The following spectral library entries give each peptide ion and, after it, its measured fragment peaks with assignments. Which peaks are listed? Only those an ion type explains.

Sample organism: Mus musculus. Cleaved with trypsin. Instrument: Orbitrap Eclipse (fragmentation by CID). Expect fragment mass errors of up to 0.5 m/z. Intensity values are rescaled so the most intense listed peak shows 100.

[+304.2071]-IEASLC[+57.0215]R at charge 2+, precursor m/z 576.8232
318.07[26] [y2-NH3];
390.29[16] [a1];
418.27[58] [b1];
547.22[86] [b2];
567.79[31] [parent-H2O++];
606.35[100] [y5];
618.35[36] [b3];
687.37[30] [b4-H2O];
705.40[49] [b4];
735.31[79] [y6];
800.42[39] [b5-H2O];
818.48[82] [b5];
978.51[59] [b6]
How sure: 99%

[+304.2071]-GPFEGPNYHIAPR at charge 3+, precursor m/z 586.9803
272.09[12] [y2];
297.12[11] [y5++];
343.24[34] [y3];
362.16[10] [b1];
378.76[7] [y6++];
456.37[43] [y4];
484.37[31] [y8++];
512.84[100] [y9++];
577.41[6] [y10++];
578.21[14] [a3];
593.39[9] [y5];
606.34[18] [b3];
652.34[62] [b9++];
699.67[9] [y12++];
708.79[34] [b10++];
735.48[91] [b4];
744.39[36] [b11++];
756.40[15] [y6];
792.51[41] [b5];
793.69[6] [b5 isotope];
870.43[8] [y7];
967.39[9] [y8];
1003.48[8] [b7];
1024.50[10] [y9];
1166.52[11] [b8];
1167.47[3] [b8 isotope]
How sure: 99%